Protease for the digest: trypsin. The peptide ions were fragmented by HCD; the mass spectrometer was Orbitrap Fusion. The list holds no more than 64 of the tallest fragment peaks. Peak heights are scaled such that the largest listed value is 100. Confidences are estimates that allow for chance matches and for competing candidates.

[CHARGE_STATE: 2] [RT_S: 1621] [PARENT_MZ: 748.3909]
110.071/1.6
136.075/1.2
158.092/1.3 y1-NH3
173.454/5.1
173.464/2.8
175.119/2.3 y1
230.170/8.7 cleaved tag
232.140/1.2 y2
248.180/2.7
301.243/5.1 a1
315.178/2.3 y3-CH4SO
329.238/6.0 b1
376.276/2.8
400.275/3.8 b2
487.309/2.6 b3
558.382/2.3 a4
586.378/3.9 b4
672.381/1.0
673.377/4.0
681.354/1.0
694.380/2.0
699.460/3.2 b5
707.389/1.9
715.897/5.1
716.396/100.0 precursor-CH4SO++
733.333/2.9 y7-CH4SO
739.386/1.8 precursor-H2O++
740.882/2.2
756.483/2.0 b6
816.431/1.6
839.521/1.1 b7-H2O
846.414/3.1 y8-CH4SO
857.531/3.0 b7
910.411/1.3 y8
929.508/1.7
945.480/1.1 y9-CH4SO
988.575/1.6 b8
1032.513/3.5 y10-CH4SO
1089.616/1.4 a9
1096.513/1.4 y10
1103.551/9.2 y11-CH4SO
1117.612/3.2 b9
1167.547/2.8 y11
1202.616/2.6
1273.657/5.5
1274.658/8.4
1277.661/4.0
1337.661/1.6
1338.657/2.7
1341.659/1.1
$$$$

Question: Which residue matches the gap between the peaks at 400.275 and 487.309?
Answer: The match is serine (S): gap 87.034, residue mass 87.032.

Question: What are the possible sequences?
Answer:
1. (tmt)-VASVLGTMEM(ox)GR, 98%

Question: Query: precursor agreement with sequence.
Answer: Calculation gives m/z 748.3941, hence an error of -4.3 ppm.

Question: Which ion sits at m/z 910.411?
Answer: m/z: 910.411 | Ion: y8 | Description: the last 8 residues (LGTMEMGR), charge 1+

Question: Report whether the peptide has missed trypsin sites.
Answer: Zero missed sites.